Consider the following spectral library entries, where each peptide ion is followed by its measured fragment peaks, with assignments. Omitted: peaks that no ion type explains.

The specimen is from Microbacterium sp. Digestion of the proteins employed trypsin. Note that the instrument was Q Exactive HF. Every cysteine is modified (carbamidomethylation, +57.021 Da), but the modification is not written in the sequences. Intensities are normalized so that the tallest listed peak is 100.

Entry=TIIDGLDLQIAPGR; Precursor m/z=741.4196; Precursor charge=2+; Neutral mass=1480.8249
Product m/z,I %,assignment
143.118,5,internal GL-28
171.113,2,internal GL
175.119,10,y1
185.128,4,internal IA
187.144,100,a2
201.124,3,internal ID-28
215.139,46,b2
229.118,5,internal ID
232.142,2,y2
242.148,2,internal LQ
286.140,10,internal IDG
312.166,5,y3-17
329.193,38,y3
400.231,28,y4
401.168,5,internal DGLD
482.262,4,b5-18
500.271,2,b5
513.316,14,y5
641.374,14,y6
710.370,2,b7-18
754.457,20,y7
869.484,27,y8
982.573,7,y9
1039.590,24,y10
1154.617,35,y11
1267.705,39,y12
Posterior probability: 0.99

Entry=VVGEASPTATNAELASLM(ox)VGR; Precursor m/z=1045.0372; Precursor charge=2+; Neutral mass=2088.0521
Product m/z,I %,assignment
171.149,34,a2
199.144,34,b2
256.169,10,b3
258.109,41,internal GEA
286.139,11,internal VGE
345.139,11,internal GEAS
357.177,16,internal VGEA
678.362,33,y6
749.393,18,y7
862.481,14,y8
991.521,12,y9
1062.568,15,y10
1176.604,12,y11
1213.657,16,y12-64
1277.651,40,y12
1482.782,59,y15-64
1546.778,100,y15
1633.814,39,y16
Posterior probability: 0.99